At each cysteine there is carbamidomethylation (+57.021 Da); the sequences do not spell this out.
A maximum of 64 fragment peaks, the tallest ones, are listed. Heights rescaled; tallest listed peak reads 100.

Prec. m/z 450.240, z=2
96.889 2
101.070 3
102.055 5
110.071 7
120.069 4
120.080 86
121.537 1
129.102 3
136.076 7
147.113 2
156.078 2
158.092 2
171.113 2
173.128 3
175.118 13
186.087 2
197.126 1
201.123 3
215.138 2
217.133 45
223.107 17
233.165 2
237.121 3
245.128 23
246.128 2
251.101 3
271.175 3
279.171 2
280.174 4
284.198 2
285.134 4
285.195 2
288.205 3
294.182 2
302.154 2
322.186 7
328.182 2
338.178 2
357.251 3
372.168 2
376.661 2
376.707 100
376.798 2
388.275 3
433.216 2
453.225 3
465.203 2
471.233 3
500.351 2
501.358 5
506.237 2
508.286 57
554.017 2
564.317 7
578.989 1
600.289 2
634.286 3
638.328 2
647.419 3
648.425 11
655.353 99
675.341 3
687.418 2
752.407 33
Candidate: FPFGYIR
Confidence: very strong, 99%
PTMs: none
Chemical formula: C46H62N10O9
Explained intensity: 75%
From protein: Leukocyte elastase inhibitor (Serpinb1, G3GWX6)
Precursor neutral mass: 898.465 Da
Stretches of unproven order: G4-Y5
Identified fragments:
| m/z | ion |
|---|---|
| 376.707 | y6^2+ |
| 655.353 | y5 |
| 120.080 | immonium F |
| 508.286 | y4 |
| 217.133 | a2 |
| 752.407 | y6 |
| 245.128 | b2 |
| 175.118 | y1 |
| 136.076 | immonium Y |
| 271.175 | y2-NH3 |
| 288.205 | y2 |
| 158.092 | y1-NH3 |
| 328.182 | y5^2+ |
| 638.328 | y5-NH3 |

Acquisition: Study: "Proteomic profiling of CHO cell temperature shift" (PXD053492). Sample source (organism): Cricetulus griseus. Sample conditions: strain: CHO-K1 (monoclonal antibody producing); material: cells; medium: SFM-II; treatment: temperature shift to 31 °C. Digestion was done with trypsin. The mass spectrometer used was Orbitrap Eclipse, with HCD as the fragmentation method.